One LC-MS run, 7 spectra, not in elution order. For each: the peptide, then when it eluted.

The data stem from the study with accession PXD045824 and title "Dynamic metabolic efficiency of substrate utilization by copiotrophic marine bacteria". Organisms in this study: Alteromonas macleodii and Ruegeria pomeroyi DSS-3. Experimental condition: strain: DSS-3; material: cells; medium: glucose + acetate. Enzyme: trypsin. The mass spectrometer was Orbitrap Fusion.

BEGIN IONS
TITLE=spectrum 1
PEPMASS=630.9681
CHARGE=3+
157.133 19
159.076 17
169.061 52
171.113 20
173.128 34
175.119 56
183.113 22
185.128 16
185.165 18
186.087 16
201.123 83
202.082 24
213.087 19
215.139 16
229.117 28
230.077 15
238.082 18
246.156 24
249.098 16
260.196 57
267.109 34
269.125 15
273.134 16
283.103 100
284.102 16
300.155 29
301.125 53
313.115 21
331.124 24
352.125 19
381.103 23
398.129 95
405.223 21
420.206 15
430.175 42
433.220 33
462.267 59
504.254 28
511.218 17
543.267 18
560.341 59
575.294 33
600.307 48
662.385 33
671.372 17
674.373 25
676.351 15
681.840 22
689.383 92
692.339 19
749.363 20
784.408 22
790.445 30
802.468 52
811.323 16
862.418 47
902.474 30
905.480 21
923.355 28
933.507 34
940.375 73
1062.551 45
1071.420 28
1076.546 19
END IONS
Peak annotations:
* 260.196 = y2 +IK
* 560.341 = y5 +SNV
* 689.383 = y6 +E
* 802.468 = y7 +I
* 933.507 = y8 +M
* 1062.551 = y9 +E
* 600.307 = y10++ +H
* 681.840 = y11++ +Y
* 671.372 = y6-H2O
* 169.061 = b2-H2O
* 283.103 = b3-H2O
* 398.129 = b4-H2O
* 511.218 = b5-H2O
* 940.375 = b8-H2O
* 1071.420 = b9-H2O
* 159.076 = a2
* 313.115 = internal-ESN-H2O
* 331.124 = internal-ESN
* 430.175 = internal-YHE
Assignment: EGNDLYHEMIESNVIK, high
tR = 97.2 min

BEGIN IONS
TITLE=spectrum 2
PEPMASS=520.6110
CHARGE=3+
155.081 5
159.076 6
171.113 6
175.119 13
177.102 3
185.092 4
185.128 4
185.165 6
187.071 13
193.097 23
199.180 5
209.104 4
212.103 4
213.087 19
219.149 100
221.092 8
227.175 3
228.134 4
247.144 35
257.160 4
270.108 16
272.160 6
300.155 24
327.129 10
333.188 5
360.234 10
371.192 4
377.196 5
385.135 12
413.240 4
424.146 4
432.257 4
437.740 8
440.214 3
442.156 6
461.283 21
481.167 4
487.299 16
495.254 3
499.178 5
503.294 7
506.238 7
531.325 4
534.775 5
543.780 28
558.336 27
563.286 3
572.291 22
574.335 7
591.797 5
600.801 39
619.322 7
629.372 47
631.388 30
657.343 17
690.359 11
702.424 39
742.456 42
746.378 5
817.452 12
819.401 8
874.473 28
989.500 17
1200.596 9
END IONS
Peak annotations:
* 461.283 = y4
* 631.388 = y6 +GL
* 702.424 = y7 +A
* 817.452 = y8 +D
* 874.473 = y9 +G
* 437.740 = y9++
* 989.500 = y10 +D
* 495.254 = y10++
* 543.780 = y11++ +P
* 572.291 = y12++ +G
* 600.801 = y13++ +G
* 657.343 = y14++ +I
* 247.144 = b2 +FV
* 1200.596 = b13
* 534.775 = y11-H2O++
* 563.286 = y12-H2O++
* 591.797 = y13-H2O++
* 219.149 = a2
* 155.081 = internal-GP
* 159.076 = internal-TG
* 171.113 = internal-IG
* 185.092 = internal-PD-CO
* 212.103 = internal-GGP
* 213.087 = internal-PD
* 228.134 = internal-IGG
* 270.108 = internal-GPD
* 272.160 = internal-GLT
* 327.129 = internal-GGPD
* 385.135 = internal-PDGD
Assignment: FVIGGPDGDAGLTGRK, high
Further peaks fit a co-eluting peptide: DAILAAGGVVR/2 at m/z 521.31, with y1 175.119, b2 187.071, b3 300.155, b4 413.240, y5 487.299, y6 558.336, y7 629.372, y8 742.456
tR = 71.1 min

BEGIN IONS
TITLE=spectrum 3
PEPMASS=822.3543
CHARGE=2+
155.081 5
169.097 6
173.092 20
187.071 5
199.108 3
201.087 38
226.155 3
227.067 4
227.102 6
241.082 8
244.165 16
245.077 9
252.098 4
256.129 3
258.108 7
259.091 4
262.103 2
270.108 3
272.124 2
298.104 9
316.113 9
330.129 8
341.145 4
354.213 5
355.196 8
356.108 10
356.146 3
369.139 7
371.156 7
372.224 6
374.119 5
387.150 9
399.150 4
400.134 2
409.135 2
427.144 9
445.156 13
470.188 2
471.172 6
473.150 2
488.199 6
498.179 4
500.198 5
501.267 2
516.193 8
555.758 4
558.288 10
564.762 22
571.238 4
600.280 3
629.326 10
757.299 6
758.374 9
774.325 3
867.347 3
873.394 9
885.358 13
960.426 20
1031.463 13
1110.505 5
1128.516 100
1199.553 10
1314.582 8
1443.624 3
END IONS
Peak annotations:
* 244.165 = y2 +PK
* 372.224 = y3 +Q
* 501.267 = y4 +E
* 558.288 = y5 +G
* 629.326 = y6 +A
* 758.374 = y7 +E
* 873.394 = y8 +D
* 960.426 = y9 +S
* 1031.463 = y10 +A
* 1128.516 = y11 +P
* 564.762 = y11++
* 1199.553 = y12 +A
* 600.280 = y12++
* 1314.582 = y13 +D
* 1443.624 = y14 +E
* 201.087 = b2 +AE
* 330.129 = b3 +E
* 445.156 = b4 +D
* 516.193 = b5 +A
* 226.155 = y2-H2O
* 354.213 = y3-H2O
* 355.196 = y3-NH3
* 1110.505 = y11-H2O
* 555.758 = y11-H2O++
* 427.144 = b4-H2O
* 498.179 = b5-H2O
* 173.092 = a2
* 488.199 = a5
* 169.097 = internal-AP
* 187.071 = internal-DA
* 227.067 = internal-ED-H2O
* 241.082 = internal-EE-H2O
* 245.077 = internal-ED
* 256.129 = internal-PAS
* 258.108 = internal-EQ
* 259.091 = internal-EE
* 298.104 = internal-EDA-H2O
* 316.113 = internal-EDA
* 356.108 = internal-EED-H2O
* 371.156 = internal-PASD
* 374.119 = internal-EED
* 387.150 = internal-EAGE
* 500.198 = internal-PASDE
* 571.238 = internal-PASDEA
Assignment: AEEDAPASDEAGEQPK, high
tR = 36.8 min

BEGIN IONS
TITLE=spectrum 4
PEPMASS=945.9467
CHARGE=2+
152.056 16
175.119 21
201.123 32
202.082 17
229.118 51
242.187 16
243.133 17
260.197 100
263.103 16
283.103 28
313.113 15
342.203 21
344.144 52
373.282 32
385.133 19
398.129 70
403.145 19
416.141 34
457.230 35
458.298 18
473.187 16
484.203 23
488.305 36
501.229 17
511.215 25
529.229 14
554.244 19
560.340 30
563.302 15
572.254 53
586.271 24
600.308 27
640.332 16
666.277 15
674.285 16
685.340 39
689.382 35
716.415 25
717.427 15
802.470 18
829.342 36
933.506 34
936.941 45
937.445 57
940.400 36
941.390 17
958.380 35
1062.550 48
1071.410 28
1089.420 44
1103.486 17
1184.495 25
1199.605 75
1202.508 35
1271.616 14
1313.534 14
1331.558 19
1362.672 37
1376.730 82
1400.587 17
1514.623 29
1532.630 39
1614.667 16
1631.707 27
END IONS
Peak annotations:
* 260.197 = y2 +IK
* 560.340 = y5 +SNV
* 689.382 = y6 +E
* 802.470 = y7 +I
* 933.506 = y8 +M
* 1062.550 = y9 +E
* 1199.605 = y10 +H
* 600.308 = y10++
* 1362.672 = y11 +Y
* 416.141 = b4
* 529.229 = b5 +L
* 829.342 = b7 +YH
* 958.380 = b8 +E
* 1089.420 = b9 +M
* 1202.508 = b10 +I
* 1331.558 = b11 +E
* 666.277 = b11++
* 1532.630 = b13 +SN
* 1631.707 = b14 +V
* 242.187 = y2-H2O
* 283.103 = b3-H2O
* 398.129 = b4-H2O
* 511.215 = b5-H2O
* 674.285 = b6-H2O
* 1071.410 = b9-H2O
* 1184.495 = b10-H2O
* 1313.534 = b11-H2O
* 1400.587 = b12-H2O
* 1514.623 = b13-H2O
* 1614.667 = b14-NH3
* 501.229 = a5
* 936.941 = precursor-H2O++
* 937.445 = precursor-NH3++
* 201.123 = internal-DL-CO
* 202.082 = internal-SN
* 229.118 = internal-DL
* 243.133 = internal-IE
Assignment: EGNDLYHEMIESNVIK, high
tR = 96.5 min

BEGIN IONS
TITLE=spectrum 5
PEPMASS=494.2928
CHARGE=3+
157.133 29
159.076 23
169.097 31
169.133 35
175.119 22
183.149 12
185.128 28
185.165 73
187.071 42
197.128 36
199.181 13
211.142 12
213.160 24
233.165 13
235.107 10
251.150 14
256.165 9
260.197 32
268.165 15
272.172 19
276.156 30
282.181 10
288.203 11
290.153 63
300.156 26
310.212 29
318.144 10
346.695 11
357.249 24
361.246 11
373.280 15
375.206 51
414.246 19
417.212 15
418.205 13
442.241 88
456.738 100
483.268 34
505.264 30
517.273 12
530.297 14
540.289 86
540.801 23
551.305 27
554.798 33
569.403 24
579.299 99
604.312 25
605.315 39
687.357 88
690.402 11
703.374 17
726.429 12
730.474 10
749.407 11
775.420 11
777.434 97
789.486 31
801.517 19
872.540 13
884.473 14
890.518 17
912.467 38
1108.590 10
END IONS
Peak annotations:
* 260.197 = y2 +IK
* 373.280 = y3 +I
* 569.403 = y5 +PV
* 789.486 = y7 +GY
* 442.241 = b4
* 579.299 = b5 +H
* 290.153 = b5++
* 346.695 = b6++ +I
* 749.407 = b7 +G
* 375.206 = b7++
* 912.467 = b8 +Y
* 456.738 = b8++
* 505.264 = b9++ +P
* 1108.590 = b10 +V
* 554.798 = b10++
* 414.246 = a4
* 551.305 = a5
* 884.473 = a8
* 310.212 = internal-PVI
* 318.144 = internal-GYP
* 417.212 = internal-GYPV
Assignment: RVGEHIGYPVIIK, high
tR = 68.8 min

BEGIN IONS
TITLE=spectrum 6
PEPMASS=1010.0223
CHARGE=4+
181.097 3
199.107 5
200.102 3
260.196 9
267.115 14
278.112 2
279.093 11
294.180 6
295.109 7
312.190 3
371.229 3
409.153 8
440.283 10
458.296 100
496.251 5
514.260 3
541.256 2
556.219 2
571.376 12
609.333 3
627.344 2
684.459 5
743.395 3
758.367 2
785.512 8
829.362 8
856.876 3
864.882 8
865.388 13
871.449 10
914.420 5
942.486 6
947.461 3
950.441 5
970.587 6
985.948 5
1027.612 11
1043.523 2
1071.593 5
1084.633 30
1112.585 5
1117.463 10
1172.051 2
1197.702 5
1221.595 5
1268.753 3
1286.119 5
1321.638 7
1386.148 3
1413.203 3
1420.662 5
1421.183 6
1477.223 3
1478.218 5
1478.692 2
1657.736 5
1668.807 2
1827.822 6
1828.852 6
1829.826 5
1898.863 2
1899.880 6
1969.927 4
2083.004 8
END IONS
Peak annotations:
* 260.196 = y2 +LK
* 458.296 = y4 +PT
* 571.376 = y5 +I
* 684.459 = y6 +L
* 785.512 = y7 +T
* 970.587 = y9 +GQ
* 1027.612 = y10 +G
* 1084.633 = y11 +G
* 1197.702 = y12 +L
* 1268.753 = y13 +A
* 295.109 = b2 +MY
* 409.153 = b3 +N
* 556.219 = b4 +F
* 1117.463 = b8
* 1657.736 = b14
* 829.362 = b14++
* 864.882 = b15++ +A
* 1827.822 = b16 +V
* 914.420 = b16++
* 1898.863 = b17 +A
* 1969.927 = b18 +A
* 2083.004 = b19 +L
* 1420.662 = b26++
* 947.461 = b26+++
* 1477.223 = b27++ +L
* 440.283 = y4-H2O
* 1668.807 = b32-NH3++
* 267.115 = a2
* 181.097 = internal-PT-H2O
* 199.107 = internal-PT
* 200.102 = internal-AQ
* 278.112 = internal-YN
* 294.180 = internal-IPT-H2O
* 312.190 = internal-IPT
* 541.256 = internal-PGSVAE
* 865.388 = b15++ M+1
* 1899.880 = b17 M+1
Assignment: MYNFEFERPGSVAEAVAALKTEEAQALGGGQTLIPTLK, high
tR = 152.2 min

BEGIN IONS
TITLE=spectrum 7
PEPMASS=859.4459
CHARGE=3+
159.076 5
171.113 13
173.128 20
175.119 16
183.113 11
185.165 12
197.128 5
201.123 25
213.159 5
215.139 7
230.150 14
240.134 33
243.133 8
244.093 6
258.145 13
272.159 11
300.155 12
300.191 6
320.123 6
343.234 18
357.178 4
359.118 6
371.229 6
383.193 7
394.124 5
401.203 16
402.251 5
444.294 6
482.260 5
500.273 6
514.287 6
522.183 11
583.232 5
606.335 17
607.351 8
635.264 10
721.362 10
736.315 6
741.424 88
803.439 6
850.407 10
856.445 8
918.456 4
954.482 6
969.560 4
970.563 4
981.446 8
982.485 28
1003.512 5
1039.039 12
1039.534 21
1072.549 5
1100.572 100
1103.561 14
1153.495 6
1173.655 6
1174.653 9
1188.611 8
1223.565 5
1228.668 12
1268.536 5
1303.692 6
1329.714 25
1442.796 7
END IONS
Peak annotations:
* 175.119 = y1 +R
* 444.294 = y4 +VVA
* 1003.512 = y9
* 1100.572 = y10 +P
* 1228.668 = y11 +K
* 1329.714 = y12 +T
* 1442.796 = y13 +I
* 803.439 = y14++ +Y
* 982.485 = y18++
* 1039.039 = y19++ +L
* 1103.561 = y20++ +E
* 1188.611 = y22++ +GL
* 201.123 = b2 +VT
* 258.145 = b3 +G
* 371.229 = b4 +L
* 500.273 = b5 +E
* 741.424 = b8 +LGA
* 856.445 = b9 +D
* 918.456 = b17++
* 183.113 = b2-H2O
* 240.134 = b3-H2O
* 482.260 = b5-H2O
* 173.128 = a2
* 230.150 = a3
* 343.234 = a4
* 159.076 = internal-TG
* 171.113 = internal-GL
* 197.128 = internal-IT-H2O
* 215.139 = internal-IT
* 243.133 = internal-LE
* 244.093 = internal-GAD
* 272.159 = internal-TGL
* 300.155 = internal-GLE
* 357.178 = internal-LGAD
* 359.118 = internal-GADD
* 394.124 = internal-DDY
* 401.203 = internal-TGLE
* 1039.534 = y19++ M+1
Assignment: VTGLELGADDYITKPFDPAEVVAR, high
Further peaks fit a co-eluting peptide: VIDGFMAQTGDVANGDMEDGFNIR/3 at m/z 858.05, with b2 213.159, y5 606.335, y6 721.362, y7 850.407, y8 981.446, y10 1153.495
tR = 114.3 min